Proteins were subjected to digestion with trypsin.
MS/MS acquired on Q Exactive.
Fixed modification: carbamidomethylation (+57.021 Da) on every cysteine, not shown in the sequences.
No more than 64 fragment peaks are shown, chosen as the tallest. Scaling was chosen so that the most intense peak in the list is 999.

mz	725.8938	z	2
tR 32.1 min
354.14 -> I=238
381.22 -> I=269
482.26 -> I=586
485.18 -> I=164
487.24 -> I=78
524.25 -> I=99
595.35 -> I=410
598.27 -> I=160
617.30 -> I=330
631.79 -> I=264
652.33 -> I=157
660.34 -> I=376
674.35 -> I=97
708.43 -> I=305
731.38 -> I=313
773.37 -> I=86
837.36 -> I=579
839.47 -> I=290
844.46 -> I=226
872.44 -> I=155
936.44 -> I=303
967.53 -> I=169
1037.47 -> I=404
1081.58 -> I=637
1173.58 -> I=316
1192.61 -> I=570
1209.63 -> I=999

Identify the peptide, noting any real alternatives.
1. IQQNQMLITYAK (firm)

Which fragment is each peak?
y4	482.26
y5	595.35
y6	708.43
y7	839.47
y8	967.53
y9	1081.58
y10	1209.63
y10-17	1192.61
y11-18^2	660.34
internal-NQML	487.24

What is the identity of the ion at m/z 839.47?
m/z 839.47 represents y7, namely the last 7 residues (MLITYAK), charge 1+.

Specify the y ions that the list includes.
y4, y5, y6, y7, y8, y9 and y10.

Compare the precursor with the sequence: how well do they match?
Compared with the calculated m/z (725.8898), the error amounts to +5.6 ppm.